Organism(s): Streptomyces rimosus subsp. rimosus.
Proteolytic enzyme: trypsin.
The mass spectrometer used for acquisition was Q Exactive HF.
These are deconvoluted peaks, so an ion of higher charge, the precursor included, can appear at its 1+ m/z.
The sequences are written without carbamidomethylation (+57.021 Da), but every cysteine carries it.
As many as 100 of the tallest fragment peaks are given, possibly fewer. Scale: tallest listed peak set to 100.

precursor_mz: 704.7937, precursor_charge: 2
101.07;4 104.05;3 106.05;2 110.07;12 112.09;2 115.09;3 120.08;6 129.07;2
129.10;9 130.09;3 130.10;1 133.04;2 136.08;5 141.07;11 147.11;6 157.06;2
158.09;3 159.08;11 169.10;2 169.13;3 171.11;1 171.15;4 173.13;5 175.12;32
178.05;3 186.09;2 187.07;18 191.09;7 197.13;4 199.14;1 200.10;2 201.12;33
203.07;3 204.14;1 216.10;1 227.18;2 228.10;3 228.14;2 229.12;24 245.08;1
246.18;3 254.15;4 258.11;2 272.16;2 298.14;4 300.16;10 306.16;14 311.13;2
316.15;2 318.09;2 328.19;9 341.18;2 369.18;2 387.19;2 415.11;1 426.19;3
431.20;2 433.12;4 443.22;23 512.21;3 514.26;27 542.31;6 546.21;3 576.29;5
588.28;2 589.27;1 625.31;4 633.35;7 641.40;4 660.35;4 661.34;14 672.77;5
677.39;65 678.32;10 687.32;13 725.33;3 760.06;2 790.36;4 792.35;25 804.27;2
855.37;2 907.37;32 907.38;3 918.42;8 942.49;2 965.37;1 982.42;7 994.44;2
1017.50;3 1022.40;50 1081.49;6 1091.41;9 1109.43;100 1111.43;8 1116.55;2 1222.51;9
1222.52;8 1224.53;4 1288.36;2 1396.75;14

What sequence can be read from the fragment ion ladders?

A precursor at m/z 704.7937 with charge 2+ means a neutral mass of 1407.573 Da.

y ladder, read from the C-terminal end, beginning with water plus a proton (19.018):
y1 175.12: +156.10 = R
y2 306.16: +131.04 = M
y3 443.22: +137.06 = H
y4 514.26: +71.04 = A
y6 792.35: +278.09 = a gap, perhaps D + Y, or F + M, or M + M(+15.99)
y7 907.37: +115.02 = D
y8 1022.40: +115.03 = D
y9 1109.43: +87.03 = S
y10 1222.51: +113.08 = L/I
Remainder from the last y ion to MH+: 186.07 = a gap, perhaps W, or A + D, or E + G

b series, N-terminal residue first, counted from a proton (1.007):
b 187.07: +186.06 = a gap, perhaps W, or A + D, or E + G
b 300.16: +113.09 = L/I
b 387.19: +87.03 = S

Reading, N- to C-terminus: <gap 186.06>LSDD<gap 278.09>AHMR (unresolved stretches are given as masses). L is written for L/I.

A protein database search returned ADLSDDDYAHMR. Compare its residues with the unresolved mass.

186.06: AD, 186.064 by calculation
278.09: DY, 278.090 by calculation
Whole peptide: calculated 1407.572 Da, measured 1407.573.

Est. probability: 99%
Interpreted peaks: [(104.05, "M immonium"), (110.07, "H immonium"), (112.09, "R-NH3 immonium"), (136.08, "Y immonium"), (158.09, "y(1)-NH3"), (159.08, "a(2)"), (173.13, "LS-CO internal"), (175.12, "y(1)"), (187.07, "b(2)"), (201.12, "LS internal"), (203.07, "SD internal"), (229.12, "DL internal"), (272.16, "a(3)"), (298.14, "DLS-H2O internal"), (300.16, "b(3)"), (306.16, "y(2)"), (316.15, "DLS internal"), (318.09, "SDD internal"), (369.18, "b(4)-H2O"), (387.19, "b(4)"), (426.19, "y(3)-NH3"), (433.12, "SDDD internal"), (443.22, "y(3)"), (514.26, "y(4)"), (546.21, "y(9)-H2O++"), (792.35, "y(6)"), (907.37, "y(7)"), (1022.40, "y(8)"), (1091.41, "y(9)-H2O"), (1109.43, "y(9)"), (1222.51, "y(10)")]